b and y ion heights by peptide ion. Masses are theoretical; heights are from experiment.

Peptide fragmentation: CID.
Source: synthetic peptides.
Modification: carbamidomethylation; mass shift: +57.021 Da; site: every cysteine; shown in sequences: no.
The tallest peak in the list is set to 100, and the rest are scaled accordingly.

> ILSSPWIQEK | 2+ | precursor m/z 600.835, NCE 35
> 227.175 <20.0%> b(2)
> 276.155 <1.0%> y(2)
> 314.207 <5.0%> b(3)
> 401.239 <10.0%> b(4)
> 404.214 <4.0%> y(3)
> 487.751 <5.0%> y(8)++
> 517.298 <2.0%> y(4)
> 544.293 <5.0%> y(9)++
> 684.372 <1.0%> b(6)
> 703.377 <2.0%> y(5)
> 797.456 <2.0%> b(7)
> 800.430 <33.0%> y(6)
> 887.462 <14.0%> y(7)
> 925.514 <2.0%> b(8)
> 974.494 <100.0%> y(8)
> 1054.557 <3.0%> b(9)
> 1087.578 <2.0%> y(9)

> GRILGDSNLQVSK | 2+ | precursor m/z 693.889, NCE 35
> 214.130 <3.0%> b(2)
> 234.145 <17.0%> y(2)
> 327.214 <4.0%> b(3)
> 333.213 <18.0%> y(3)
> 407.214 <3.0%> b(8)++
> 440.298 <10.0%> b(4)
> 445.733 <2.0%> y(8)++
> 461.272 <8.0%> y(4)
> 463.756 <17.0%> b(9)++
> 497.319 <5.0%> b(5)
> 527.786 <9.0%> b(10)++
> 530.785 <1.0%> y(10)++
> 574.356 <7.0%> y(5)
> 577.320 <18.0%> b(11)++
> 612.346 <100.0%> b(6)
> 620.836 <7.0%> b(12)++
> 665.378 <3.0%> y(12)++
> 699.378 <4.0%> b(7)
> 775.431 <67.0%> y(7)
> 813.421 <28.0%> b(8)
> 890.458 <4.0%> y(8)
> 926.505 <35.0%> b(9)
> 947.479 <14.0%> y(9)
> 1054.564 <67.0%> b(10)
> 1060.563 <8.0%> y(10)
> 1153.632 <68.0%> b(11)
> 1173.647 <8.0%> y(11)
> 1240.664 <21.0%> b(12)

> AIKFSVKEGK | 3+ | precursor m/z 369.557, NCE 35
> 147.113 <3.3%> y(1)
> 157.115 <36.1%> b(3)++
> 185.128 <9.8%> b(2)
> 204.134 <14.8%> y(2)
> 231.140 <3.3%> y(4)++
> 280.674 <1.6%> y(5)++
> 313.223 <13.1%> b(3)
> 324.190 <1.6%> y(6)++
> 333.177 <6.6%> y(3)
> 397.724 <18.0%> y(7)++
> 452.269 <36.1%> b(8)++
> 460.292 <60.6%> b(4)
> 461.272 <100.0%> y(4)
> 480.779 <4.9%> b(9)++
> 518.313 <11.5%> y(9)++
> 547.324 <3.3%> b(5)
> 560.340 <1.6%> y(5)
> 646.392 <3.3%> b(6)
> 647.372 <4.9%> y(6)
> 794.441 <11.5%> y(7)